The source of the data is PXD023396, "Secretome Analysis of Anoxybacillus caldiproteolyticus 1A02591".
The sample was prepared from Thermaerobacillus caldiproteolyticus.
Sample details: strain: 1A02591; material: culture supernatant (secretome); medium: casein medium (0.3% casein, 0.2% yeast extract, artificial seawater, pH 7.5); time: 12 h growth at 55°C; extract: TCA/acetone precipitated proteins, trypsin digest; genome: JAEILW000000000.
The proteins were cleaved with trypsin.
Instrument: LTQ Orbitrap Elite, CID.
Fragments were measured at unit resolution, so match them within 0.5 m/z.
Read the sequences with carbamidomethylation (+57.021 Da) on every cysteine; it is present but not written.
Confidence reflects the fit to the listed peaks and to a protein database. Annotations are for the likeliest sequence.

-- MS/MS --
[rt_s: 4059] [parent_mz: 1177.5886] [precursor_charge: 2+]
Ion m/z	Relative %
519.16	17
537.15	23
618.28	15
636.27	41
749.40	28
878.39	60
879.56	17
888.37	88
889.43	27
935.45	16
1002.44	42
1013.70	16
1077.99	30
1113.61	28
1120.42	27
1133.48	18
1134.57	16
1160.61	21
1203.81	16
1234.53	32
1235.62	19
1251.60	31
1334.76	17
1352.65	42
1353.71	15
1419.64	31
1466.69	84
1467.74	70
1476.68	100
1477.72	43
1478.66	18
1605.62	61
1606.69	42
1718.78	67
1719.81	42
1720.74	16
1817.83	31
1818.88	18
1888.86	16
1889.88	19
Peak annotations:
888.37,y8
1002.44,y9
1133.48,y10
1234.53,y11
1419.64,y13
1476.68,y14
1605.62,y15
1718.78,y16
1817.83,y17
1888.86,y18
1013.70,y19^2
1077.99,y21^2
537.15,b6
636.27,b7
749.40,b8
878.39,b9
935.45,b10
1120.42,b12
1352.65,b14
1466.69,b15
519.16,b6-H2O
618.28,b7-H2O
879.56,b9 13C
889.43,y8 13C
1134.57,y10 13C
1235.62,y11 13C
1353.71,b14 13C
1467.74,b15 13C
1477.72,y14 13C
1606.69,y15 13C
1719.81,y16 13C
1818.88,y17 13C
1889.88,y18 13C
Match: SIGAHAVIEGGQTMNPSTEDIVK (confidence 99%)
Modifications: none
Calculated monoisotopic mass: 2353.1584 Da
Intensity explained: 89%
Cleavages seen: 12 of 22
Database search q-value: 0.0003
Protein: DhaL domain-containing protein (HNR31_000802, A0A7V9Z4Q5)
Location: 360-382